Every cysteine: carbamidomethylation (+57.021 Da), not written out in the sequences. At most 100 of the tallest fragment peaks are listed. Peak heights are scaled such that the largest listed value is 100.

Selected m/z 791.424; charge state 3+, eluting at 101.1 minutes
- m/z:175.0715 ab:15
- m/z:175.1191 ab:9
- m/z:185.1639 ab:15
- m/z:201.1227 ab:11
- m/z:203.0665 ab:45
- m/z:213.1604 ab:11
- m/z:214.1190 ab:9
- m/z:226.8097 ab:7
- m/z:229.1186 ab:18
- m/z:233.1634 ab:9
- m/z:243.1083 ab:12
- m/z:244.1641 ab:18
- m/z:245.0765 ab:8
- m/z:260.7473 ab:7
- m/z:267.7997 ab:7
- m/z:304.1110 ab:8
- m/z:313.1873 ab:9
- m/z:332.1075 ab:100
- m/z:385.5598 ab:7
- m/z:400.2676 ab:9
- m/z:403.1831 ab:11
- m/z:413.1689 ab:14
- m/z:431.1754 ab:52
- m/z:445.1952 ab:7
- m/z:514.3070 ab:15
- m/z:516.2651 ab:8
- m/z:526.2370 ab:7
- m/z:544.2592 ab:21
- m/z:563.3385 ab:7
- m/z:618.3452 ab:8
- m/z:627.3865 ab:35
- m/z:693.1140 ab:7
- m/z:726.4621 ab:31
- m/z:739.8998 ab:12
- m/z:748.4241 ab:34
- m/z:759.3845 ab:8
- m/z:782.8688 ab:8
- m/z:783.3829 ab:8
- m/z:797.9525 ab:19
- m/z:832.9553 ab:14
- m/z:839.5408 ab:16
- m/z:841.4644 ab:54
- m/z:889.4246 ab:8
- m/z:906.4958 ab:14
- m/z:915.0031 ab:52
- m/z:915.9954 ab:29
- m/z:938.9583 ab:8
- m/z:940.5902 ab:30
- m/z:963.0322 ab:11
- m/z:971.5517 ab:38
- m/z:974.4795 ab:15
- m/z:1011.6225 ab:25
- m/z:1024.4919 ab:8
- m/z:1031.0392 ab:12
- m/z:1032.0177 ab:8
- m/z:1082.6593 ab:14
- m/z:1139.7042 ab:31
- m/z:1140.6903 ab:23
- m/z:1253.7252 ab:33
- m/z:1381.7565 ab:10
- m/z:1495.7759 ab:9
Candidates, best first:
#1 SDEVLFSVNQNGAATIVLNRPK, confident, 99%
Modifications: none
Elemental formula: C103H170N30O34
Calculated monoisotopic mass: 2371.2496 Da
Cleavages seen: 18 of 21
Residues whose order the peaks leave open: S1-D2, N9-Q10, P21-K22
Fragment assignments: y2 (244.1641), y3 (400.2676), y4 (514.3070), y5 (627.3865), y6 (726.4621), y7 (839.5408), y8 (940.5902), y9 (1011.6225), y10 (1082.6593), y11 (1139.7042), y12 (1253.7252), y14^2+ (748.4241), y15^2+ (797.9525), y16^2+ (841.4644), y17^2+ (915.0031), y18^2+ (971.5517), b2 (203.0665), b3 (332.1075), b4 (431.1754), b5 (544.2592), y14-NH3^2+ (739.8998), y16-NH3^2+ (832.9553), y17-NH3^2+ (906.4958), y18-NH3^2+ (963.0322), b4-H2O (413.1689), a2 (175.0715), a3 (304.1110), a4 (403.1831), a5 (516.2651), int. VL-CO (185.1639), int. EV-CO (201.1227), int. VL (213.1604), int. VN (214.1190), int. EV (229.1186), int. NQ (243.1083), int. DE (245.0765)

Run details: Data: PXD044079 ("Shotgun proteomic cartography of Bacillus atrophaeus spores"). The origin of the sample is Bacillus atrophaeus ATCC 9372. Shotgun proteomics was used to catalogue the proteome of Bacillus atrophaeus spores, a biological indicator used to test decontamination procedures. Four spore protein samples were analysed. The sample: strain: ATCC 9372; material: spores; extract: SDS-PAGE single band, trypsin digest. Proteolysis: trypsin. Instrument for these spectra: Q Exactive HF.